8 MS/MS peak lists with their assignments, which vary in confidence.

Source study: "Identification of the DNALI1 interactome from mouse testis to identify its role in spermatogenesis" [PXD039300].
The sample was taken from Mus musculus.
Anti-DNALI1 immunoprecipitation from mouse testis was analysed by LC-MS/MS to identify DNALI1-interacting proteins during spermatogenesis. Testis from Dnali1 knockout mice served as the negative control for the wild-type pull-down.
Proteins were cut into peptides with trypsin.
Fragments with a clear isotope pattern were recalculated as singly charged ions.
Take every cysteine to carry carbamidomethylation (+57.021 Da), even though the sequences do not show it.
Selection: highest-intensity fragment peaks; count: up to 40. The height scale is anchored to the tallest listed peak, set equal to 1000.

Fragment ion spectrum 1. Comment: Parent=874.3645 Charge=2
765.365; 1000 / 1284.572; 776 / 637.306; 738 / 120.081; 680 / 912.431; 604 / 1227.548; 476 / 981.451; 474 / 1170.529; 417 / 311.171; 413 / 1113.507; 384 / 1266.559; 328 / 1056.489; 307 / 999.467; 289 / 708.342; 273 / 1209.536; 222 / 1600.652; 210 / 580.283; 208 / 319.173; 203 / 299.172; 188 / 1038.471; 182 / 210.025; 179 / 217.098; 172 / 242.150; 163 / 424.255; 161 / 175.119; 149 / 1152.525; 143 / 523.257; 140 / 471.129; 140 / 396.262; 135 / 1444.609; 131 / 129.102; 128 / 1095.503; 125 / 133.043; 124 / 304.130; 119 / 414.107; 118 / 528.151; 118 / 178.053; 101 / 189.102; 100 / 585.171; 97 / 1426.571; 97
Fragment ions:
120.081  immonium F
133.043  immonium C(cam)
175.119  y1
189.102  a2
217.098  b2
304.130  b3
319.173  y3
523.257  y5
580.283  y6
637.306  y7
708.342  y8
765.365  y9
912.431  y10
981.451  y11-H2O
999.467  y11
1038.471  y12-H2O
1056.489  y12
1095.503  y13-H2O
1113.507  y13
1152.525  y14-H2O
1170.529  y14
1209.536  y15-H2O
1227.548  y15
1266.559  y16-H2O
1284.572  y16
1444.609  y17
1600.652  y19
Candidate peptides: {"FS[Dehydrated]SCGGGGGSFGAGGGFGSR": "60%", "FSS[Dehydrated]CGGGGGSFGAGGGFGSR": "30%"}
Same sequence; the site is what is uncertain.

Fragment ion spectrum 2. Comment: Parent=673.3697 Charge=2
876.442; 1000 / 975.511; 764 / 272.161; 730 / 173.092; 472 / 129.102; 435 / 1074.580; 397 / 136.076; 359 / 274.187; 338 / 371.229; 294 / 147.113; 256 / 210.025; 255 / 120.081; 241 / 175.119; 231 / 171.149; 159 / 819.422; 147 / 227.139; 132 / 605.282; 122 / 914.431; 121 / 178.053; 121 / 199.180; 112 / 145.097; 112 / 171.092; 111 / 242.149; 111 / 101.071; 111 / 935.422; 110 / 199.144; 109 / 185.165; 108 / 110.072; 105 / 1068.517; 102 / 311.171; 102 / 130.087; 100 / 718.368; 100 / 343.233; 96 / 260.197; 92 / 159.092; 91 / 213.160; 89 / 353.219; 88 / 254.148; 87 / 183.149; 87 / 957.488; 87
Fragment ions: no assignments
Candidate peptides: unknown

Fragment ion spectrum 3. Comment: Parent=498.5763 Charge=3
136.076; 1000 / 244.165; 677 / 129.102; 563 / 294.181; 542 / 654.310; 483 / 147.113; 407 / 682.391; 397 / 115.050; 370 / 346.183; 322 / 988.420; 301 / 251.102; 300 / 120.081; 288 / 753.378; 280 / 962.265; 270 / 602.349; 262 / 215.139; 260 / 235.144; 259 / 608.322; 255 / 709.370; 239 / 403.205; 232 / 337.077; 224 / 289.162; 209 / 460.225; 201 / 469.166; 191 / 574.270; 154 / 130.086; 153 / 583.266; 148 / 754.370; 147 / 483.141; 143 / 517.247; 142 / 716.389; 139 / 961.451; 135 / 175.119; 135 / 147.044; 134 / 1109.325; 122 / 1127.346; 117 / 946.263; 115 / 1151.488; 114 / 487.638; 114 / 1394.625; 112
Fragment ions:
175.119  y1
289.162  y3
346.183  y4
403.205  y5
460.225  y6
517.247  y7
574.270  y8
Candidate peptides: {"AGAM[Oxidation]VKMAAAGGGGGGGR selected as M+2": "45%", "AGAMVKM[Oxidation]AAAGGGGGGGR selected as M+2": "45%"}
Same sequence; the site is what is uncertain.

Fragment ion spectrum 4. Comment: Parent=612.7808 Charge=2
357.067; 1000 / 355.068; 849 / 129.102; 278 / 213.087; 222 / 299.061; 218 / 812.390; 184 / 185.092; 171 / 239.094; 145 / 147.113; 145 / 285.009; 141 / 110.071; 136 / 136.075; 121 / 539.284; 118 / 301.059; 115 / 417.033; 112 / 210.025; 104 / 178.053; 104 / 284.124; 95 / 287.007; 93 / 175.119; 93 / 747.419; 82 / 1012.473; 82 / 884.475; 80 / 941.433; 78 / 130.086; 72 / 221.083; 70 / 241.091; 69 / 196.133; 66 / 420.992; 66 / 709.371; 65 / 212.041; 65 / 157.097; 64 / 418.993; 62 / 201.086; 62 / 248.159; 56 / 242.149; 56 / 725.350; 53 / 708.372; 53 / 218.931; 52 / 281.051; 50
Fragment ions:
129.102  y1-H2O
130.086  y1-NH3
136.075  immonium Y
147.113  y1
185.092  a2
213.087  b2
248.159  y2
284.124  b3
539.284  y4
812.390  y6
941.433  y7
1012.473  y8
Candidate peptides: {"T[Dehydrated]EAESWYQTK": "60%", "TE[Dehydrated]AESWYQTK": "30%"}
Same sequence; the site is what is uncertain.

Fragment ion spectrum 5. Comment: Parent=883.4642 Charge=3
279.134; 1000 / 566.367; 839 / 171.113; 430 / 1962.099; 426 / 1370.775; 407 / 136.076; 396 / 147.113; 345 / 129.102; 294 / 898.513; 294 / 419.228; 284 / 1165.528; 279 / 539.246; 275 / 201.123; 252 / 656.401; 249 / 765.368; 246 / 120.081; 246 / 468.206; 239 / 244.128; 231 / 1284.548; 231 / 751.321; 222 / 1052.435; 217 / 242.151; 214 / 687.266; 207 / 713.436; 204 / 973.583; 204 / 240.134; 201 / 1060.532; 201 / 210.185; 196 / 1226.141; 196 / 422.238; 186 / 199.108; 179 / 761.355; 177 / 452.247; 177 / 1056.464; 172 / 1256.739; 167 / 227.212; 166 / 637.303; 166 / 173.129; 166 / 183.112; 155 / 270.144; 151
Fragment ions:
120.081  immonium F
129.102  y1-H2O
147.113  y1
171.113  a2
199.108  b2
566.367  y5
687.266  b7
713.436  y6
973.583  y8
1052.435  b11
1165.528  b12
1256.739  y11
1370.775  y13
1962.099  y19
Candidate peptides: {"TPPGSSCPPGNILGGPSVFIFPPKPK": "90%"}

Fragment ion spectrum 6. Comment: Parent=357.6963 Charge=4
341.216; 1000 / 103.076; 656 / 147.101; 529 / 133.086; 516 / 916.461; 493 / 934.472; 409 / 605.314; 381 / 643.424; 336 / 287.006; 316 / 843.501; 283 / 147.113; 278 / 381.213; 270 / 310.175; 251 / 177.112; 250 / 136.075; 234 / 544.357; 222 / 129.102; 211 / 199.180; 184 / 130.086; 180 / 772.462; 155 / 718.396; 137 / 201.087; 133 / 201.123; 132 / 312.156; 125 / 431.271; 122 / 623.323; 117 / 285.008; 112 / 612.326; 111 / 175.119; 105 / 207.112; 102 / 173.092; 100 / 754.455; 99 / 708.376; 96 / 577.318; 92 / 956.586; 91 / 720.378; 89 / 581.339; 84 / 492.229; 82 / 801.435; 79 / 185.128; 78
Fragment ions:
129.102  y1-H2O
130.086  y1-NH3
136.075  immonium Y
147.113  y1
310.175  y2
381.213  y3
492.229  b4-H2O
605.314  b5-H2O
623.323  b5
720.378  b6
801.435  b7-H2O
Candidate peptides: {"ESHRLPVEVAYK": "90%"}

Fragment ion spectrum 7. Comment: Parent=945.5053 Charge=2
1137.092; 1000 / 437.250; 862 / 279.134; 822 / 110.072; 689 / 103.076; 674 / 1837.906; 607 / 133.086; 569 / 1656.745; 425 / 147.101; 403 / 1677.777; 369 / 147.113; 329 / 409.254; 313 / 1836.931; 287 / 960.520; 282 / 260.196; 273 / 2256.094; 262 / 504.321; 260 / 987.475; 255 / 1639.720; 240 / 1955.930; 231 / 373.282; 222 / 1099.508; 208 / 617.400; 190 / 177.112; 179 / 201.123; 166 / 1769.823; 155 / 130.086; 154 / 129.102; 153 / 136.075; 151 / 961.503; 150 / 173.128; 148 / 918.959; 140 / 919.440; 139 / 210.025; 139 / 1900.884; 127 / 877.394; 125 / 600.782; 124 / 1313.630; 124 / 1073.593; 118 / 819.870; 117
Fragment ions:
129.102  y1-H2O
130.086  y1-NH3
147.113  y1
260.196  y2
373.282  y3
504.321  y4
617.400  y5
960.520  y8
1073.593  y9
Candidate peptides: {"PNFNSRTLNNDIMLIK": "90%"}

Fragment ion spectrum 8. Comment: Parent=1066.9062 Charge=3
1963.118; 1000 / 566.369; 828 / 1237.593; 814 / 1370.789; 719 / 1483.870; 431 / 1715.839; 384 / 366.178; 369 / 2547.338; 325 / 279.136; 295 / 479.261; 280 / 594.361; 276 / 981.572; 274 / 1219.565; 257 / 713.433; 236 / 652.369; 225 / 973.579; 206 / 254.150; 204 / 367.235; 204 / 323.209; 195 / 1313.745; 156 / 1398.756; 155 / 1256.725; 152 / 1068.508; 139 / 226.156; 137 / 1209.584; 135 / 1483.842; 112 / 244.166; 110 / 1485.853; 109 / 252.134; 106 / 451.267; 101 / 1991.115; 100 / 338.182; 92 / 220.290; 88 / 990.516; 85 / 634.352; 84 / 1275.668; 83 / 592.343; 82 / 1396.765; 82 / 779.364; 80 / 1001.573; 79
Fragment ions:
226.156  y2-H2O
244.166  y2
252.134  internal PPG
323.209  internal PKP
366.178  internal PPGN
367.235  b3
479.261  internal PPGNI
566.369  y5
592.343  internal PPGNIL
634.352  b6-H2O
652.369  b6
713.433  y6
973.579  y8
981.572  y19++
990.516  b10
1219.565  b12-H2O
1237.593  b12
1256.725  y11
1313.745  y12
1370.789  y13
1483.870  y14
1715.839  b17
2547.338  y25
Candidate peptides: {"[Formyl]-IPKPSTPPGSSCPPGNILGGPSVFIFPPKPK": "35%", "other": "65%"}